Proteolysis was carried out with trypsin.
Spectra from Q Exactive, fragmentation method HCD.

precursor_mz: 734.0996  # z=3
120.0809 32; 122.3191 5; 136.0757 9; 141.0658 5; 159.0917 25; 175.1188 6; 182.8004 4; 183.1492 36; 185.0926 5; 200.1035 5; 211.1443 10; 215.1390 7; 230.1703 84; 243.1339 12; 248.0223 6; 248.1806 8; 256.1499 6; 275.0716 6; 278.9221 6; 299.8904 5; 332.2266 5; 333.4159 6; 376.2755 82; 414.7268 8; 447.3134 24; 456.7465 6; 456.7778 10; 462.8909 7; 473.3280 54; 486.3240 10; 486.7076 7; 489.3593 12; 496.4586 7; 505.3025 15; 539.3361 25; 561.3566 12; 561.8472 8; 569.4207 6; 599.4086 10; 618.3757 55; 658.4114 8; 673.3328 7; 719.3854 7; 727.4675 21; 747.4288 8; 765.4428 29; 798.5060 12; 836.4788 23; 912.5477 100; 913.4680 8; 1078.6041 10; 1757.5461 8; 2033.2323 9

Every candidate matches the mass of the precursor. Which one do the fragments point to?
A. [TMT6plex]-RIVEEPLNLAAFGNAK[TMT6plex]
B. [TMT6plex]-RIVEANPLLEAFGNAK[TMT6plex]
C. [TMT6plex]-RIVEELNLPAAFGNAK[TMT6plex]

Answer: B, [TMT6plex]-RIVEANPLLEAFGNAK[TMT6plex]. b and y ions matched: 7 for A, 13 for B and 7 for C.

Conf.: 99%
Annotation:
mz,ion
376.2755,y1
447.3134,y2
561.3566,y3
618.3757,y4
765.4428,y5
836.4788,y6
1078.6041,y8
727.4675,b4
798.5060,b5
912.5477,b6
456.7778,b6++
505.3025,b7++
561.8472,b8++
183.1492,int. PL-CO
211.1443,int. PL
215.1390,int. LE-CO
243.1339,int. LE
120.0809,immonium F
230.1703,intact tag